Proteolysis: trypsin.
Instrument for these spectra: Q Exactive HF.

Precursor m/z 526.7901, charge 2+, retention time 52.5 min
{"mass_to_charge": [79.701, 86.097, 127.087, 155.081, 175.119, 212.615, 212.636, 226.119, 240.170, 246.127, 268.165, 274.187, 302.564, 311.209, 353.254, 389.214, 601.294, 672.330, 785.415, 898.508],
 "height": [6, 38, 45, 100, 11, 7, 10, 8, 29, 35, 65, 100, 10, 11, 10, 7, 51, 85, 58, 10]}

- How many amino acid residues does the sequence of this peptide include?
  The peptide has 10 residues.

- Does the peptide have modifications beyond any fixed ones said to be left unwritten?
  The answer is no.

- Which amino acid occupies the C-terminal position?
  R = arginine.

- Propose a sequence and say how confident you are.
  GPLIAPDDVR
Est. probability: 99%

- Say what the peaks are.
  y2 at 274.187, b2 at 155.081, y6 at 672.330, b3 at 268.165, y7 at 785.415, y5 at 601.294, a2 at 127.087, Imm-L/I at 86.097, a3 at 240.170, y1 at 175.119, y3 at 389.214

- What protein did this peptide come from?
  pyridoxal kinase (pdxY, A0AAJ6ARE8, Microbacterium maritypicum), residues 50 to 59.